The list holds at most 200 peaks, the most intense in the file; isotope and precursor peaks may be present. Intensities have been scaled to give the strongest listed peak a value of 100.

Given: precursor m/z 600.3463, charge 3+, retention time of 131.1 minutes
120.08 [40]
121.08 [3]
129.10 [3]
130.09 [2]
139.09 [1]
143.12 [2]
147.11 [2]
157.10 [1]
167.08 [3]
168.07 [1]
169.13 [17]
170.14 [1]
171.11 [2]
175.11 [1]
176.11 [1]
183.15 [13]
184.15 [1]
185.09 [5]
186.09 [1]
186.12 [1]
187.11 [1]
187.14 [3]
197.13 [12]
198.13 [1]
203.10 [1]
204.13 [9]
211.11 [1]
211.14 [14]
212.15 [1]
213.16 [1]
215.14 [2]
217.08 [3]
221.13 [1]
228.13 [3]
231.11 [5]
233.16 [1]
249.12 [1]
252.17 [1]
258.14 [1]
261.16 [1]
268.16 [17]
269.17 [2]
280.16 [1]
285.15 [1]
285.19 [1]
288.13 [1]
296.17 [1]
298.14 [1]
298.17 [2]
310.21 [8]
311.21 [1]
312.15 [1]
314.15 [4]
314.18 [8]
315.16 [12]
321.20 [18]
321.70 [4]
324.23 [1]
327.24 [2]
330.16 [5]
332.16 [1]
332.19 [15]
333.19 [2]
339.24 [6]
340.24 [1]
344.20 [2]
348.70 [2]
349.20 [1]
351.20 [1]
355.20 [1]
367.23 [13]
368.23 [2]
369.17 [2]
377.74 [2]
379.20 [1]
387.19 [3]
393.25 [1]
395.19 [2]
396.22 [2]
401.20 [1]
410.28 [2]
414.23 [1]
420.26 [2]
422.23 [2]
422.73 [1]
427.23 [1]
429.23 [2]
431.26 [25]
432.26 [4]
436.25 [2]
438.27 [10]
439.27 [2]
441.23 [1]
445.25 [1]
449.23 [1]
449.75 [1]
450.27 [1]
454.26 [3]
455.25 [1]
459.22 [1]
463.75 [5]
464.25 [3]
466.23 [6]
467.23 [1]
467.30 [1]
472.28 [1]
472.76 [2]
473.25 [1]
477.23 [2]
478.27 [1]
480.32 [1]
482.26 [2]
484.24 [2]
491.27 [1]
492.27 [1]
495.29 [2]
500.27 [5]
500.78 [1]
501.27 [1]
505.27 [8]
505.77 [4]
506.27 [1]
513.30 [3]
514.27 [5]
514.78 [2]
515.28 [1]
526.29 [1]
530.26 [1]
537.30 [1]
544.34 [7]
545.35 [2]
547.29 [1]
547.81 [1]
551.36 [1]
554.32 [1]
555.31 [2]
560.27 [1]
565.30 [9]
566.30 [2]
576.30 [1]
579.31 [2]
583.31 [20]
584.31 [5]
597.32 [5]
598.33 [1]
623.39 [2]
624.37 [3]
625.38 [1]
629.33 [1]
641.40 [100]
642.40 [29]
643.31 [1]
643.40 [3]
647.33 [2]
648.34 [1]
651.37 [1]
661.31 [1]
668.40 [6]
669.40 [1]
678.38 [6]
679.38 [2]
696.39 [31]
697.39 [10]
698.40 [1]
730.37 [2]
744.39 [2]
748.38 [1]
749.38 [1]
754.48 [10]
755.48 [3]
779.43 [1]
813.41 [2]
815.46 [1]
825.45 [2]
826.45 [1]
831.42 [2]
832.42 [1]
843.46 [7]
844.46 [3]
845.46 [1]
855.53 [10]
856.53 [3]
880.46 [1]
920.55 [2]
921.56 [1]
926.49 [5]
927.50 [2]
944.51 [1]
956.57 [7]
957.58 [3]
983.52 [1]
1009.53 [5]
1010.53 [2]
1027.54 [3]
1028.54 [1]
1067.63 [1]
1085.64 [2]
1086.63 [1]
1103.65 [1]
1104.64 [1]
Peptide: PVAVSELFTTLPIVQGK (0.99)
Formula: C84H139N19O24 | From protein: Ribonuclease P protein subunit p30 (RPP30, P78346) | Protein positions: 51-67 | Organism: Homo sapiens | Stretches of unproven order: P1-V2
Peak annotations:
- immonium F, 120.08
- immonium F+i, 121.08
- y1-H2O, 129.10
- y1-NH3, 130.09
- internal VA-CO, 143.12
- y1, 147.11
- a2, 169.13
- a2+i, 170.14
- internal VA, 171.11
- internal TT-CO, 175.11
- internal LP-CO, 183.15
- internal LP-CO+i, 184.15
- internal TT-H2O, 185.09
- internal QG, 186.09
- y2-H2O, 186.12
- y2-NH3, 187.11
- internal TL-CO, 187.14
- b2, 197.13
- b2+i, 198.13
- internal TT, 203.10
- y2, 204.13
- internal LP, 211.14
- internal LP+i, 212.15
- internal IV, 213.16
- internal TL, 215.14
- internal SE, 217.08
- internal FT-CO, 221.13
- internal VQ, 228.13
- internal FT-H2O, 231.11
- internal LF-CO, 233.16
- internal FT, 249.12
- internal AVS, 258.14
- internal LF, 261.16
- b3, 268.16
- b3+i, 269.17
- internal VQG, 285.15
- internal PIV, 310.21
- internal PIV+i, 311.21
- internal SEL-H2O, 312.15
- y3-H2O, 314.18
- y3-NH3, 315.16
- y6^2, 321.20
- y6^2+i, 321.70
- internal LPI, 324.23
- internal SEL, 330.16
- y3, 332.19
- y3+i, 333.19
- a4, 339.24
- a4+i, 340.24
- b4, 367.23
- b4+i, 368.23
- y7^2, 377.74
- internal AVSE, 387.19
- y4-NH3, 414.23
- internal VSEL, 429.23
- y4, 431.26
- y4+i, 432.26
- b5-H2O, 436.25
- internal PIVQ, 438.27
- internal PIVQ+i, 439.27
- b5, 454.26
- internal PIVQG, 495.29
- y5, 544.34
- y5+i, 545.35
- a6, 555.31
- b6-H2O, 565.30
- b6-H2O+i, 566.30
- b6, 583.31
- b6+i, 584.31
- y6-NH3, 624.37
- y6-NH3+i, 625.38
- y6, 641.40
- y6+i, 642.40
- y6+2i, 643.40
- a7, 668.40
- a7+i, 669.40
- b7-H2O, 678.38
- b7-H2O+i, 679.38
- b7, 696.39
- b7+i, 697.39
- b7+2i, 698.40
- y7, 754.48
- y7+i, 755.48
- a8, 815.46
- b8-H2O, 825.45
- b8-H2O+i, 826.45
- b8, 843.46
- b8+i, 844.46
- y8, 855.53
- y8+i, 856.53
- b9-H2O, 926.49
- b9-H2O+i, 927.50
- b9, 944.51
- y9, 956.57
- y9+i, 957.58
- b10-H2O, 1027.54
- y10-H2O, 1085.64
- y10-H2O+i, 1086.63
- y10, 1103.65
- y10+i, 1104.64

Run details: Derived from Homo sapiens. Proteolytic enzyme: trypsin. Fragment ions were generated by HCD.